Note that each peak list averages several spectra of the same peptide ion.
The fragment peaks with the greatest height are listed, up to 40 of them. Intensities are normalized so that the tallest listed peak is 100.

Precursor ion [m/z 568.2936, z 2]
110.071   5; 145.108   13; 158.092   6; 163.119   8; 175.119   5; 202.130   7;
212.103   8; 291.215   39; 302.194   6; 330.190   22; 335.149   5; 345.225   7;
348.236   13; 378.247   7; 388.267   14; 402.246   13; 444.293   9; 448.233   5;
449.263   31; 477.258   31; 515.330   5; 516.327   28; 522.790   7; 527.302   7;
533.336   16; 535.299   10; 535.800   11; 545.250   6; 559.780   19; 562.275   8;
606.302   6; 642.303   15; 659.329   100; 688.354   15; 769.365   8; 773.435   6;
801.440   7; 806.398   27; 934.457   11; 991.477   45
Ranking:
* [iTRAQ4plex]-GQFPNLC[Carbamidomethyl]R (0.99)
Modifications: an iTRAQ 4-plex tag on the N-terminus and carbamidomethylation on C7
Molecular formula: C46[13C]3H78N15[15N]O13S
Explained intensity: 58%
Backbone bonds with an ion: 7 of 7
Residues whose order the peaks leave open: none
Ions assigned:
y1 +R: 175.119
y2 +C[Carbamidomethyl]: 335.149
y3 +L: 448.233
y4 +N: 562.275
y5 +P: 659.329
y6 +F: 806.398
y7 +Q: 934.457
b1 +[iTRAQ4plex]-G: 202.130
b2 +Q: 330.190
b3 +F: 477.258
b5 +PN: 688.354
b6 +L: 801.440
y1-NH3: 158.092
y4-NH3: 545.250
y5-NH3: 642.303
a2: 302.194
a3: 449.263
a6: 773.435
p-NH3++: 559.780
int PN: 212.103
cleaved tag: 145.108

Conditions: Sampled organism(s): Plasmodium falciparum. Peptides were fragmented with HCD.